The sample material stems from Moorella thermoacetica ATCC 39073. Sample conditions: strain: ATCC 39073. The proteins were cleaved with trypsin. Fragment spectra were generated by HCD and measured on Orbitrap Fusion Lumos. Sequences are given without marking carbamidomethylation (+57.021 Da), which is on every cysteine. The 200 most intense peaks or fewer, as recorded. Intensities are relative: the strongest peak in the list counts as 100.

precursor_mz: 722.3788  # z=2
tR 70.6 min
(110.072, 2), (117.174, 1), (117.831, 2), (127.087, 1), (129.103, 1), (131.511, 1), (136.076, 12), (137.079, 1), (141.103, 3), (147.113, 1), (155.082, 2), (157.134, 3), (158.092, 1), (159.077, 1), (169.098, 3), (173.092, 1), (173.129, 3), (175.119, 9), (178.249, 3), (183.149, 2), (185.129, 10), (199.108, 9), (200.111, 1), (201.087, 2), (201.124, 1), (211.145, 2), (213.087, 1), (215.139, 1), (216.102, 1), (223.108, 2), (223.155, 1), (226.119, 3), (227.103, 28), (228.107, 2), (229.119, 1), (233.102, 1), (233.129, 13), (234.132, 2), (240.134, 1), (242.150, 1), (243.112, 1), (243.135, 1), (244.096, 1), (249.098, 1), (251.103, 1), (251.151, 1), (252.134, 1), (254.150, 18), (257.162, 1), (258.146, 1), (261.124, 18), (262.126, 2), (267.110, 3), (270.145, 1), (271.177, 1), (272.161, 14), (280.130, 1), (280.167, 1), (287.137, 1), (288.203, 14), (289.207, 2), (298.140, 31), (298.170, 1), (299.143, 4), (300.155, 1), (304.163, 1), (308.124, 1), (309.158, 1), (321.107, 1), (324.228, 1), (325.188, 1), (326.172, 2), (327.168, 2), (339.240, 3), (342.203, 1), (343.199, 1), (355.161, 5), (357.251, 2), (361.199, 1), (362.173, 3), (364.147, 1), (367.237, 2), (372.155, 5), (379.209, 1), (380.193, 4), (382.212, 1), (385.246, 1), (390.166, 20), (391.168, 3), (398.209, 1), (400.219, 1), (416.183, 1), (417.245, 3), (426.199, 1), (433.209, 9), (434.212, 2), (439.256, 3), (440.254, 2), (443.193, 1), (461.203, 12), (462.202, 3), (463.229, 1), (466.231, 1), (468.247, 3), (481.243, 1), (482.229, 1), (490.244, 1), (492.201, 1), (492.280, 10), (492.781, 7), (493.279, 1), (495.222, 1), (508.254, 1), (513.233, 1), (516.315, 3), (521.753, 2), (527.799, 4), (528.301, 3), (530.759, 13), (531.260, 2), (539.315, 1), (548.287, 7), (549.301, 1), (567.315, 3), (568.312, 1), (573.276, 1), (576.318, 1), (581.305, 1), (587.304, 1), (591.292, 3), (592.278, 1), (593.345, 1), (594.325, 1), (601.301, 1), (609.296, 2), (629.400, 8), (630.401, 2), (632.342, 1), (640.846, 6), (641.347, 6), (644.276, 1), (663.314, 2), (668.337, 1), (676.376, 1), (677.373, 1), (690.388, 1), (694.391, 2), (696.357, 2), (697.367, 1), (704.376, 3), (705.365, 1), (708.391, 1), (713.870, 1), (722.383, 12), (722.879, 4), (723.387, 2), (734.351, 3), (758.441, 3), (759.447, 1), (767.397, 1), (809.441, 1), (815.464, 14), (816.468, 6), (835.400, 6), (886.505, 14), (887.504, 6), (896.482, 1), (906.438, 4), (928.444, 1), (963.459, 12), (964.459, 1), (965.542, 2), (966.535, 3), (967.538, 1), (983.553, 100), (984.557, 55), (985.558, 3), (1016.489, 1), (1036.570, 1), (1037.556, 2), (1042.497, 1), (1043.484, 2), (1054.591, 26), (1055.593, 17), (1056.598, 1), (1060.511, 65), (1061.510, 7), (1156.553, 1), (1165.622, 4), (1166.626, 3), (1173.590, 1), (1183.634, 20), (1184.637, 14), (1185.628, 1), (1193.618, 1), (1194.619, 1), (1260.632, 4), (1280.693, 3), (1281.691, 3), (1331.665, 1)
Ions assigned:
175.119: y1 +R
288.203: y2 +L
417.245: y3 +E
516.315: y4 +V
629.400: y5 +L
758.441: y6 +E
815.464: y7 +G
886.505: y8 +A
983.553: y9 +P
492.280: y9^2
1054.591: y10 +A
527.799: y10^2
1183.634: y11 +E
1280.693: y12 +P
640.846: y12^2
261.124: b2 +YP
390.166: b3 +E
461.203: b4 +A
928.444: b9
1156.553: b11 +VE
158.092: y1-17
271.177: y2-17
400.219: y3-17
965.542: y9-18
966.535: y9-17
1037.556: y10-17
1165.622: y11-18
243.112: b2-18
372.155: b3-18
443.193: b4-18
233.129: a2
362.173: a3
433.209: a4
713.870: p-17^2
722.383: p^2
141.103: int AP-28
169.098: int AP
173.092: int EA-28
199.108: int PE-28
201.087: int EA
201.124: int VE-28
215.139: int EL-28
226.119: int PAG
227.103: int PE
229.119: int VE
240.134: int APA
243.135: int EL
280.130: int PEA-18
298.140: int PEA
300.155: int GEL
342.203: int ELV
355.161: int PAGE
466.231: int PEAPA
468.247: int PAGEL
567.315: int PAGELV
136.076: imm(Y)
137.079: imm(Y) isotope
200.111: int PE-28 isotope
228.107: int PE isotope
234.132: a2 isotope
262.126: b2 isotope
289.207: y2 isotope
299.143: int PEA isotope
391.168: b3 isotope
434.212: a4 isotope
462.202: b4 isotope
492.781: y9^2 isotope
493.279: y9^2 2nd isotope
528.301: y10^2 isotope
630.401: y5 isotope
641.347: y12^2 isotope
722.879: p^2 isotope
723.387: p^2 2nd isotope
759.447: y6 isotope
816.468: y7 isotope
887.504: y8 isotope
967.538: y9-17 isotope
984.557: y9 isotope
985.558: y9 2nd isotope
1055.593: y10 isotope
1056.598: y10 2nd isotope
1166.626: y11-18 isotope
1184.637: y11 isotope
1281.691: y12 isotope
Candidate sequences:
- YPEAPAGELVELR [99%]
Modified residues: none | Monoisotopic mass: 1442.7405 Da | Matched intensity: 68% | Backbone bonds with an ion: 12 of 12 | Measured neutral mass: 1442.743 Da
Likely interfering peptide: IASLPGATADMLER, charge 2, m/z 722.88; its peaks: b2 185.129, b3 272.161, y2 304.163, b4 385.246, y4 548.287, y5 663.314, y6 734.351, y7 835.400, y8 906.438, y9 963.459, y10 1060.511, y11 1173.590, y12 1260.632, y13 1331.665